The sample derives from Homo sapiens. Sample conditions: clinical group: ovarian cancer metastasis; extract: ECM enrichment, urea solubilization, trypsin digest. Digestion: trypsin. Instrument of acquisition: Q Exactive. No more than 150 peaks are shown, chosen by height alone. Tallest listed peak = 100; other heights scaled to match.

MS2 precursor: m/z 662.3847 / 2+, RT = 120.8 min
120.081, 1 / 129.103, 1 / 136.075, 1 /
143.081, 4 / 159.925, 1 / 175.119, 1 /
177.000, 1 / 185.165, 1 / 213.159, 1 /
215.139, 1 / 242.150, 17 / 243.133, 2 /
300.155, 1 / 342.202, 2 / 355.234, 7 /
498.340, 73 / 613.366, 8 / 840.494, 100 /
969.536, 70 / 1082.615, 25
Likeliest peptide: [Carbamyl]-VVLEGGIDPILR
Estimated confidence: 85%
Close rivals: none of these, 15%
Molecular formula: C59H102N16O18
Mass error: -0.7 ppm
Intensity explained: 99%
Bonds covered: 7 of 11
Protein: Myeloperoxidase (MPO, P05164)
Location: 537-548
Species: Homo sapiens
Observed mass: 1322.755 Da
Fragment annotation:
143.081: b1
175.119: y1
185.165: int(VL-CO)
213.159: int(VL)
215.139: int(LE-CO)
242.150: b2
243.133: int(LE)
300.155: int(LEG)
342.202: int(VLE)
355.234: b3
498.340: y4
613.366: y5
840.494: y8
969.536: y9
1082.615: y10